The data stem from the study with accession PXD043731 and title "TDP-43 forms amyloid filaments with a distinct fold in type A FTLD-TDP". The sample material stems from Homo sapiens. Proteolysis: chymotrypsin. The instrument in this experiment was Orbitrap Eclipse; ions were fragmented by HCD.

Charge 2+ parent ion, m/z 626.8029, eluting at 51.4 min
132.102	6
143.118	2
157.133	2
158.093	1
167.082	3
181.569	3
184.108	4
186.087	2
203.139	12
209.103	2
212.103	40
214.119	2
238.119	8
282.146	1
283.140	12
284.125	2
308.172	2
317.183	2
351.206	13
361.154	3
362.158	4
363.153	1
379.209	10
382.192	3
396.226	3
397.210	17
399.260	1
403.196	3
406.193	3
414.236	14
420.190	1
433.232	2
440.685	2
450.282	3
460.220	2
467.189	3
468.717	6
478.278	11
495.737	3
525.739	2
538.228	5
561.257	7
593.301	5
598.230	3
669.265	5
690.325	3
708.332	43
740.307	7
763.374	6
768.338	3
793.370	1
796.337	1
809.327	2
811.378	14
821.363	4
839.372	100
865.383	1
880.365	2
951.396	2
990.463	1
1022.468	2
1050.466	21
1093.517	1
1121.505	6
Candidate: AVAHVDDMPNAL (98%)
Mods: none; Chemical formula: C53H85N15O18S; Matched intensity: 78%; Bond coverage: 8 of 11; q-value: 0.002; Source protein: Hemoglobin subunit alpha (HBA1, P69905); Position in protein: 70-81; Protein's organism: Homo sapiens; Observed mass: 1251.591 Da; Cleavage: one end was not made by the enzyme; Order taken from the database: A1-H4
Annotation: b(8) at 839.372, b(7) at 708.332, int(PN) at 212.103, b(10) at 1050.466, y(4)-NH3 at 397.210, y(4) at 414.236, a(8) at 811.378, int(PNA) at 283.140, y(2) at 203.139, b(5) at 478.278, b(4) at 379.209, b(11) 2+ at 561.257, b(11) at 1121.505, b(9) 2+ at 468.717, y(1) at 132.102, b(6) at 593.301, b(8)-H2O at 821.363, int(PN-CO) at 184.108, y(4)-H2O at 396.226, int(HVDD) at 467.189, a(5) at 450.282, b(7)-H2O at 690.325, a(10) at 1022.468, a(2) at 143.118, b(10) 2+ at 525.739, int(VAH) at 308.172, y(3) at 317.183, int(NA) at 186.087, int(AH) at 209.103, b(8) 2+ at 420.190, a(11) at 1093.517, int(NA-CO) at 158.093